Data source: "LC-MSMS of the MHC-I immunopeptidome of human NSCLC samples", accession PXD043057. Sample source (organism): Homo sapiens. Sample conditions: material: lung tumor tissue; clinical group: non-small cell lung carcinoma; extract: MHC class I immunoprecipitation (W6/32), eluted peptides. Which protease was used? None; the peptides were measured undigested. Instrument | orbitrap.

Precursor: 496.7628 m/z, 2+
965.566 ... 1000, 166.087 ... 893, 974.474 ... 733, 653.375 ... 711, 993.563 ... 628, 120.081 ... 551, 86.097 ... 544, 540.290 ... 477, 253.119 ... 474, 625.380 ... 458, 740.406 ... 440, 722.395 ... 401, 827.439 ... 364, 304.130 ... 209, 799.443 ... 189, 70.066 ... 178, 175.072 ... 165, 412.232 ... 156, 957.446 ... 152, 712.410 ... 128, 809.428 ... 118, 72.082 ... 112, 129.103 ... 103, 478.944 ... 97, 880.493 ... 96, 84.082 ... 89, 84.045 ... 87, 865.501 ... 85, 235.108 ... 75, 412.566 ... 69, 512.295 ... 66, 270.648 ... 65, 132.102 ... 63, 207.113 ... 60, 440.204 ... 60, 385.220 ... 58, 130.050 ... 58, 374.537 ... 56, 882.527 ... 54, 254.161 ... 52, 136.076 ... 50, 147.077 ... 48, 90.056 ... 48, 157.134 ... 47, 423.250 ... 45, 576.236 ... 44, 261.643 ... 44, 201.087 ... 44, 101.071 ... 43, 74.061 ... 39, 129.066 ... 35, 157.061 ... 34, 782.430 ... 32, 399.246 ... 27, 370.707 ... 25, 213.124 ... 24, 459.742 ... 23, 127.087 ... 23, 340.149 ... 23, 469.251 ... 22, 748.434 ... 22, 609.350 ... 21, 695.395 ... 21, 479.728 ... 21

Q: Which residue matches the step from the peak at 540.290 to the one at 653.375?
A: Peak-to-peak difference 113.085; matches leucine or isoleucine (L/I), residue mass 113.084.

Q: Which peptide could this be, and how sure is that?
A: RPQSAISSF, 0.95

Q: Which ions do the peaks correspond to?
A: 70.066: imm(P), 84.045: imm(Q-17), 86.097: imm(L/I), 101.071: imm(Q), 120.081: imm(F), 147.077: internal-SS-28, 157.061: internal-SS-18, 166.087: y1, 175.072: internal-SS, 235.108: y2-18, 253.119: y2, 254.161: b2, 261.643: b5-18^2+, 270.648: b5^2+, 340.149: y3, 370.707: b7^2+, 469.251: b4, 512.295: a5, 540.290: b5, 625.380: a6, 653.375: b6, 712.410: a7, 722.395: b7-18, 740.406: b7, 799.443: a8, 809.428: b8-18, 827.439: b8